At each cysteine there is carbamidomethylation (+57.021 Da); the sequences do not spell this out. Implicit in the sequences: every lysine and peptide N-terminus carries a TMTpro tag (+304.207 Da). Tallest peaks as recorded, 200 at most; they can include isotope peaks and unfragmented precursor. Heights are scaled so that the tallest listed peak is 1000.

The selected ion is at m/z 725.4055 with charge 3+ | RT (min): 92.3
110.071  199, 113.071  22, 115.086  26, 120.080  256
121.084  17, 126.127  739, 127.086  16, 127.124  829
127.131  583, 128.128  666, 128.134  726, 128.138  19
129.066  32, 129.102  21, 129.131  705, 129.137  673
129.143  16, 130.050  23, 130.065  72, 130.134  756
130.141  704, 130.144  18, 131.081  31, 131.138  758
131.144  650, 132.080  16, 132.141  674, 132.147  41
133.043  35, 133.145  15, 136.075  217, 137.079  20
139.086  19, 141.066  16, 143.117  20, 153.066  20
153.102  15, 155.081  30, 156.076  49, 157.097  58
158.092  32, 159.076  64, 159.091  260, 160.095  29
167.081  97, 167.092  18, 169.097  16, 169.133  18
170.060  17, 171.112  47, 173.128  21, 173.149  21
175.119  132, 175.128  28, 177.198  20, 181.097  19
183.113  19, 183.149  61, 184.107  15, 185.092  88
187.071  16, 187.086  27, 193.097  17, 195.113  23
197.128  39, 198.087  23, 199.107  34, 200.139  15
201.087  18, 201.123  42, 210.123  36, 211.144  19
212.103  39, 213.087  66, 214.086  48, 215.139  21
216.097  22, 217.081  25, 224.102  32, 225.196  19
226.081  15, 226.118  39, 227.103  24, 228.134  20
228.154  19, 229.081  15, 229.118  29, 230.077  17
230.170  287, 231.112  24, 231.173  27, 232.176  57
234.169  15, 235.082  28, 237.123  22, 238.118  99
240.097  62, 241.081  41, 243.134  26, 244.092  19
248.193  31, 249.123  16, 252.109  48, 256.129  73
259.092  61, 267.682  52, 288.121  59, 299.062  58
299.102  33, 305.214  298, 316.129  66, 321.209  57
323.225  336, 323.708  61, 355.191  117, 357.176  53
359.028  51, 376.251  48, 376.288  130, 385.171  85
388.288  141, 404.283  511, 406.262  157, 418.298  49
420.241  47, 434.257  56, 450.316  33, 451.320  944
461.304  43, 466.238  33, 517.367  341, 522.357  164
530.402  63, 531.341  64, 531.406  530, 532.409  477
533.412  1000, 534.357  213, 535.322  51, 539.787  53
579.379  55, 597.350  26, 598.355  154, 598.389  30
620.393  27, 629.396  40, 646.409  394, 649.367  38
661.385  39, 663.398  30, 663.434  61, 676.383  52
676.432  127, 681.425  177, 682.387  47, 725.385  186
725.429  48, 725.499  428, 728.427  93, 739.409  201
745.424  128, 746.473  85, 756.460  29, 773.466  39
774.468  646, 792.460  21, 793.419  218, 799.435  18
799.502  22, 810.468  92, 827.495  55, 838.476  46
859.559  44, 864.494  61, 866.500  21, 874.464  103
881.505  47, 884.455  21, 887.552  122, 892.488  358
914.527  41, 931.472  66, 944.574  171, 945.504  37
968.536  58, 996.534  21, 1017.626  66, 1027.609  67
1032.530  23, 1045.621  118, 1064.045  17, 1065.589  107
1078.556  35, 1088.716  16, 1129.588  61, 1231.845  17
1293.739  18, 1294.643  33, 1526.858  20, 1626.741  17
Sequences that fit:
1. VIEQLGTPSAEFM[+15.9949]K	0.99
Mods: oxidation on M13
Theoretical neutral mass: 2173.1950 Da
Error: -0.1 ppm
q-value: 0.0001
From protein: Mitogen-activated protein kinase 9 (Mapk9, Q9WTU6)
Observed mass: 2173.195 Da
Order not shown by the fragments: none
Peaks accounted for: 120.080 = Imm-F | 121.084 = Imm-F iso1 | 126.127 = reporter | 127.124 = reporter | 127.131 = reporter | 128.128 = reporter | 128.134 = reporter | 128.138 = reporter | 129.131 = reporter | 129.137 = reporter | 129.143 = reporter | 130.134 = reporter | 130.141 = reporter | 130.144 = reporter | 131.138 = reporter | 131.144 = reporter | 132.141 = reporter | 132.147 = reporter | 133.145 = reporter | 238.118 = GTP-H2O internal | 256.129 = GTP internal | 288.121 = SAE internal | 305.214 = whole tag | 357.176 = TPSA internal | 376.288 = a1 | 385.171 = PSAE internal | 404.283 = b1 | 451.320 = y1 | 517.367 = b2 | 534.357 = y2-CH4SO | 598.355 = y2 | 646.409 = b3 | 681.425 = y3-CH4SO | 745.424 = y3 | 746.473 = a4 | 756.460 = b4-H2O | 774.468 = b4 | 810.468 = y4-CH4SO | 859.559 = a5 | 874.464 = y4 | 881.505 = y5-CH4SO | 887.552 = b5 | 944.574 = b6 | 945.504 = y5 | 968.536 = y6-CH4SO | 1017.626 = a7 | 1027.609 = b7-H2O | 1032.530 = y6 | 1045.621 = b7 | 1065.589 = y7-CH4SO | 1129.588 = y7

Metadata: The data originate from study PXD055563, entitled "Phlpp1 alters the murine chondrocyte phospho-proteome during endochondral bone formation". The sample under study is from Mus musculus. Conditions of this sample: material: chondrocytes; extract: total protein (unenriched); fraction: 07. The proteins underwent trypsin digestion. Instrument of acquisition: Orbitrap Fusion Lumos.